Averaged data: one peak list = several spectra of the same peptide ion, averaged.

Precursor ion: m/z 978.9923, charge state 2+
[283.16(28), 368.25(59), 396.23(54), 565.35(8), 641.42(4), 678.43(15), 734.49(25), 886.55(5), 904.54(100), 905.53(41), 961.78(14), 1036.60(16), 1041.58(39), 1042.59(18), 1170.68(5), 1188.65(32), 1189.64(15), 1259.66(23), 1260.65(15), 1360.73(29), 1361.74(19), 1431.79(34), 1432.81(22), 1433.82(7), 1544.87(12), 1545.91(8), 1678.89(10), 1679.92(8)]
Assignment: QGNILATAFHPELTSDSR - 99%
Modifications: none
Explained intensity: 83%
Bond coverage: 9 of 17
Stretches of unproven order: Q1-I4, P11-E12, T14-R18
Fragment ions: y5 565.35, y6 678.43, y8 904.54, y9 1041.58, y10 1188.65, y11 1259.66, y12 1360.73, y13 1431.79, y14 1544.87, y10-H2O 1170.68, b3-NH3 283.16, b4-NH3 396.23, b10-NH3 1036.60, b16-NH3 1678.89, y8 iso1 905.53, y9 iso1 1042.59, y10 iso1 1189.64, y11 iso1 1260.65, y12 iso1 1361.74, y13 iso1 1432.81, y14 iso1 1545.91, b16-NH3 iso1 1679.92

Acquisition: Source organism: Zea mays. Tandem mass spectra were obtained by HCD. Fragment m/z values are accurate only to about 0.5.